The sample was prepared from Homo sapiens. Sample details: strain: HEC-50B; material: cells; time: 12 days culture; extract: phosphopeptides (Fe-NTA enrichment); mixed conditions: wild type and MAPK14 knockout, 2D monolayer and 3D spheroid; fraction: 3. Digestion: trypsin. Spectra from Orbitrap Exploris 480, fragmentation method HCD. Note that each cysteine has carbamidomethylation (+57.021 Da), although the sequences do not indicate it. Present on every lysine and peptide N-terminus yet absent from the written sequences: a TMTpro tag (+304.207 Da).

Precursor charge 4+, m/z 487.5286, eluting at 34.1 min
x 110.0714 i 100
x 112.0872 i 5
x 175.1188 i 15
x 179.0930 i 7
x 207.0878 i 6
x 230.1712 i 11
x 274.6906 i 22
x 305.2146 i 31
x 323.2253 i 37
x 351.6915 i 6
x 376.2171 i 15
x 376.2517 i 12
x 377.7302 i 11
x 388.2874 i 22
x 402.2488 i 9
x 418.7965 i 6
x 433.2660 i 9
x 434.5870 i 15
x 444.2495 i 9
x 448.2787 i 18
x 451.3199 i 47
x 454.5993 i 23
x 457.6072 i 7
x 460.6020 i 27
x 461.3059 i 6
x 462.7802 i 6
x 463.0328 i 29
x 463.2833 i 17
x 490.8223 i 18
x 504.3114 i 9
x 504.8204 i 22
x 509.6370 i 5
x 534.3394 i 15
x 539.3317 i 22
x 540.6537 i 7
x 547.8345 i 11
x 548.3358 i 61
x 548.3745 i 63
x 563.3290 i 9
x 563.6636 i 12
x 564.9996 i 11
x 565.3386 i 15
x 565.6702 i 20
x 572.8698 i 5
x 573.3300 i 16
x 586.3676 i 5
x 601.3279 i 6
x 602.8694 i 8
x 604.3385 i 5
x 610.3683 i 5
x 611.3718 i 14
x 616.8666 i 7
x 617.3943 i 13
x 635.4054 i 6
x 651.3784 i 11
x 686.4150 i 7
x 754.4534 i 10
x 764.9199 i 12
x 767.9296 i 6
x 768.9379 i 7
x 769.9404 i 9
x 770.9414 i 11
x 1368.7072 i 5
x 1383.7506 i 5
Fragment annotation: 451.3199 (y1), 305.2146 (cleaved tag), 617.3943 (b3), 433.2660 (b1), 462.7802 (y5-H2O²⁺), 1368.7072 (b9), 1383.7506 (y9-H2O)
Rank 1: QIAVCESIYQK - tentative, 60%
Precursor neutral mass: 1946.085 Da